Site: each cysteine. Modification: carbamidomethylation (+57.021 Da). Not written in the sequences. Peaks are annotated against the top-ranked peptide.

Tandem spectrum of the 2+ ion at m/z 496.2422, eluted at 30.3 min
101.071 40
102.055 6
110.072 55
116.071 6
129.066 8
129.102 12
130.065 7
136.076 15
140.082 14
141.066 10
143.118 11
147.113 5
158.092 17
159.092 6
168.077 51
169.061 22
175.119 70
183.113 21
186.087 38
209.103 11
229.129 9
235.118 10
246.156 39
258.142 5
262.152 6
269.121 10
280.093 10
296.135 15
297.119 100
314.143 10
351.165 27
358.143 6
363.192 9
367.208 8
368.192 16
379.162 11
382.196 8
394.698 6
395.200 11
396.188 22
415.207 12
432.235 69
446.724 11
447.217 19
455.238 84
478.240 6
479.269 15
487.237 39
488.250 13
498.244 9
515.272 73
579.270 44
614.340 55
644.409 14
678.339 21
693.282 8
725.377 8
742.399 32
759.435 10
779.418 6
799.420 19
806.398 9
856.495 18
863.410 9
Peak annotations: [(101.07, "a1"), (158.09, "a2"), (159.09, "immonium W"), (168.08, "b2-H2O"), (169.06, "b2-NH3"), (175.12, "y1"), (186.09, "b2"), (229.13, "y2-NH3"), (246.16, "y2"), (296.14, "b3-H2O"), (297.12, "b3-NH3"), (314.14, "b3"), (395.20, "b4-H2O"), (396.19, "b4-NH3"), (415.21, "y3-NH3"), (432.24, "y3"), (487.24, "precursor-H2O^2"), (515.27, "y4-CH4SO"), (579.27, "y4"), (614.34, "y5-CH4SO"), (678.34, "y5"), (742.40, "y6-CH4SO"), (799.42, "y7-CH4SO"), (806.40, "y6")]
Sequence: QGQVM[+15.9949]WAR, 99%
Molecular formula: C42H66N14O12S; Explained intensity: 60%; Cleavages seen: 6 of 7; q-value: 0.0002; Order not fixed by the main ion series: Q1-G2

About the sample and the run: Digest: trypsin. The instrument in this experiment was Q Exactive HF; ions were fragmented by HCD.